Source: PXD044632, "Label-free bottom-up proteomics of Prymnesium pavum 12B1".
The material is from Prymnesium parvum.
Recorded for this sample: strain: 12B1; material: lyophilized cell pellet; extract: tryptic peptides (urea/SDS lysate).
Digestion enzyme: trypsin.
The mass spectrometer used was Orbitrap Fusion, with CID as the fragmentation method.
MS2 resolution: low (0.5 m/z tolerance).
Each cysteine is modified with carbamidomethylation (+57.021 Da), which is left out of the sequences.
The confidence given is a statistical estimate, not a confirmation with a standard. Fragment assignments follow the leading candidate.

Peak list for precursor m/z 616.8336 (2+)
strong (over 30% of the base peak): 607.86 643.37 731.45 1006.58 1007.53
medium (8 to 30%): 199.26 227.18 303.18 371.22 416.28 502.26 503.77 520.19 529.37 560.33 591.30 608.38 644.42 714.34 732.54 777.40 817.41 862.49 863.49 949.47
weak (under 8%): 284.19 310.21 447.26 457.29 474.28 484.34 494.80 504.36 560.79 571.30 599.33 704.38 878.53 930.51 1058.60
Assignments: 199.26: a2, 227.18: b2, 284.19: b3, 303.18: y2, 371.22: b4, 416.28: y3, 474.28: a5, 484.34: b5-H2O, 494.80: y9-H2O²⁺, 502.26: b5, 503.77: y9²⁺, 529.37: y4, 560.33: y10²⁺, 571.30: b6-H2O, 607.86: precursor-H2O²⁺, 644.42: y5, 704.38: b7, 714.34: y6-NH3, 731.45: y6, 732.54: y6 13C, 817.41: b8, 862.49: y7, 863.49: y7 13C, 930.51: b9, 949.47: y8, 1006.58: y9, 1007.53: y9 13C, 1058.60: b10
Top candidate: LLGSMSDILQR [almost certain, 99%]
Modified residues: none
Chemical formula: C52H93N15O17S
Calculated mass: 1231.6595 Da
Matched intensity: 79%
Cleavages seen: 10 of 10
From protein: cGMP-dependent protein kinase (AB1Y20_009319, A0AB34K408)
Position in protein: 447-457